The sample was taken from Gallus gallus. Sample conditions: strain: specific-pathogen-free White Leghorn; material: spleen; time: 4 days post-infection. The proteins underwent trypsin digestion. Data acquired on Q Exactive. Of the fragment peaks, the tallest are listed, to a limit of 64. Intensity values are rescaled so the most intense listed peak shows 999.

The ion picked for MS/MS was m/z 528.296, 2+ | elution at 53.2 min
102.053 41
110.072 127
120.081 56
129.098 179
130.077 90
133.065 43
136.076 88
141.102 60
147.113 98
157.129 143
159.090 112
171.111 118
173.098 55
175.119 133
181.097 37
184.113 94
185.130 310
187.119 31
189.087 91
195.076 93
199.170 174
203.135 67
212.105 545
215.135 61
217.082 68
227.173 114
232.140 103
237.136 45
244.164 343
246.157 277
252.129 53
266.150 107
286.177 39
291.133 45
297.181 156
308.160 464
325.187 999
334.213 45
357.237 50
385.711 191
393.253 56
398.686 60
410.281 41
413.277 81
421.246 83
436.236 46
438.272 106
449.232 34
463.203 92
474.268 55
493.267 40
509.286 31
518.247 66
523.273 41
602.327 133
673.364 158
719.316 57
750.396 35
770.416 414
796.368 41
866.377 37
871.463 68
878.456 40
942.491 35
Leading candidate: LATPAQLN(deam)AR
Confidence in the match: 0.98
PTMs: deamidation on N8
Molecular formula: C45H78N14O15
Calculated monoisotopic mass: 1054.5771 Da
Intensity explained: 23%
Bond coverage: 7 of 9
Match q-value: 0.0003
Protein: chymotrypsin (LOC121106428, H9KYN7)
Position in protein: 132-141
Species: Gallus gallus
Measured neutral mass: 1054.577 Da
Marked peaks: 175.119 = y(1)+, 246.157 = y(2)+, 474.268 = y(4)+, 602.327 = y(5)+, 673.364 = y(6)+, 770.416 = y(7)+, 385.711 = y(7)++, 871.463 = y(8)+, 436.236 = y(8)++, 185.130 = b(2)+, 286.177 = b(3)+